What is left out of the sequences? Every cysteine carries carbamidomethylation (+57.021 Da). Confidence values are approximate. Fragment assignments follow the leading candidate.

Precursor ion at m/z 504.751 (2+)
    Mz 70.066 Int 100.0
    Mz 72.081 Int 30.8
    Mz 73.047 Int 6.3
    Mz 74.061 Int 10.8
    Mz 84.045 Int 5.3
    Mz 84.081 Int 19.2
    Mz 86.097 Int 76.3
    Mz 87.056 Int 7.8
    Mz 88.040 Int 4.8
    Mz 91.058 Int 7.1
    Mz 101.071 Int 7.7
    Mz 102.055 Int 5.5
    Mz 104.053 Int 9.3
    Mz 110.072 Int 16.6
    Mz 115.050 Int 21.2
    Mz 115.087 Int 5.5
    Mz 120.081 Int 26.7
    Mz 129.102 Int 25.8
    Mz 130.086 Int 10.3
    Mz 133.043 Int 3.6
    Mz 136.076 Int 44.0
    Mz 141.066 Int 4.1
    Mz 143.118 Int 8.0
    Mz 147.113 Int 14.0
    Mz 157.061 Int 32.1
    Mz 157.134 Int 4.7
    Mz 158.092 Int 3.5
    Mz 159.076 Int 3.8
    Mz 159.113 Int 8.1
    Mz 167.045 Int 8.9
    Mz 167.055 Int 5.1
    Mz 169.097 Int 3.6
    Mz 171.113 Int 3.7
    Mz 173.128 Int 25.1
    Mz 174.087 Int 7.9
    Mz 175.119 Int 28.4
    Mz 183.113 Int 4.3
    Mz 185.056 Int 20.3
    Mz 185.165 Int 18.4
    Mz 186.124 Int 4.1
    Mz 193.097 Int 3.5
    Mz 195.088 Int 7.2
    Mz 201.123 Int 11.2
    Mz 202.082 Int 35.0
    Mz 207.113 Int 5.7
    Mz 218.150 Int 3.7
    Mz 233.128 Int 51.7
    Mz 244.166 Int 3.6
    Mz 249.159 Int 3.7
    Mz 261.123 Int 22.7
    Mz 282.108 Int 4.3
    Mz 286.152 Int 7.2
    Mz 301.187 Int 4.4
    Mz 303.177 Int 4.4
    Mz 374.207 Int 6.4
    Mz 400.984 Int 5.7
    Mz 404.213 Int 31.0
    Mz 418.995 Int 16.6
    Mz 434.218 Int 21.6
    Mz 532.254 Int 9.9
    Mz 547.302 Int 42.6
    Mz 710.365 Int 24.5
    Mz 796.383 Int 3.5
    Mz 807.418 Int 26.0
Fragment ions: y1 +R = 175.119 | y2 +Q = 303.177 | y3 +M = 434.218 | y4 +L = 547.302 | y5 +Y = 710.365 | y6 +P = 807.418 | y6 2+ = 404.213 | b2 +SN = 202.082 | y1-NH3 = 158.092 | y2-NH3 = 286.152 | b2-NH3 = 185.056 | b3-NH3 = 282.108 | a2 = 174.087 | internal PY-CO = 233.128 | internal PY = 261.123 | internal PYL = 374.207 | imm(P) = 70.066 | imm(Q-NH3) = 84.045 | imm(L/I) = 86.097 | imm(N) = 87.056 | imm(Q) = 101.071 | imm(M) = 104.053 | imm(Y) = 136.076
Likeliest peptide: SNPYLMQR
Conf.: very strong
Chemical formula: C43H69N13O13S
Theoretical neutral mass: 1007.4859 Da
Matched intensity: 58%
Backbone bonds with an ion: 6 of 7

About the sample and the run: Protein cleavage by trypsin. Run on Q Exactive, fragmented with HCD.